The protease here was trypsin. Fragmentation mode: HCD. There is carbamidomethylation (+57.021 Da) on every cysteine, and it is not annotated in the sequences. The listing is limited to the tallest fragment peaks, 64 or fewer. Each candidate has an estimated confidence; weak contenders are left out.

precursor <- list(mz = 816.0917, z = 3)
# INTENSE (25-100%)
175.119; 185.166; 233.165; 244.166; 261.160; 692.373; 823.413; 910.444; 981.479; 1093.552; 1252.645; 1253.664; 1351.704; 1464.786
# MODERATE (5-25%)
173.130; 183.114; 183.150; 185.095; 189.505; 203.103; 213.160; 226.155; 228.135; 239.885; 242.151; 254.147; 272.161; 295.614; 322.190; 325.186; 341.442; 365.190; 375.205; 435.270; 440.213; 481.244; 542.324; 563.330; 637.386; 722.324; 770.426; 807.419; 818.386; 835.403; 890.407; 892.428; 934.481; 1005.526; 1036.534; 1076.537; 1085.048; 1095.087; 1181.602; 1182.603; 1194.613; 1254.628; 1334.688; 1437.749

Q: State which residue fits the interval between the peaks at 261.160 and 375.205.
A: The spacing of 114.045 matches asparagine (N), whose residue mass is 114.043.

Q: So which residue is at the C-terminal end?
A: Arginine, symbol R.

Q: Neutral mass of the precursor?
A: 2445.253 Da, the result of (m/z minus 1.00728) times 3.

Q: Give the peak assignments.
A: y1+ at 175.119, y2+ at 322.190, y3+ at 435.270, y4+ at 563.330, y5+ at 692.373, y6+ at 823.413, y7+ at 910.444, y8+ at 981.479, y10+ at 1181.602, y11+ at 1252.645, y12+ at 1351.704, y13+ at 1464.786, y19++ at 1036.534, y20++ at 1093.552, b2+ at 261.160, b3+ at 375.205, b11+ at 1194.613, y7-H2O+ at 892.428, y20-NH3++ at 1085.048, b13-H2O+ at 1334.688, a2+ at 233.165, internal LV-CO at 185.166, internal LV at 213.160, internal LN at 228.135, internal QI at 242.151, internal ASL at 272.161, y10+ isotope at 1182.603

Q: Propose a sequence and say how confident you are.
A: FLNGADLNHLVASLASMEQIFR
Certainty: confident
Could also be: none in contention

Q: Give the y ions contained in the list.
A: y1, y2, y3, y4, y5, y6, y7, y8, y10, y11, y12, y13, y19 and y20.

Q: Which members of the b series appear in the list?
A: b2, b3 and b11.

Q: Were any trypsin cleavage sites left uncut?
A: Missed cleavages: none.

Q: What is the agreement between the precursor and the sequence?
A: Referenced to the computed m/z of 816.0898, the error is +2.4 ppm.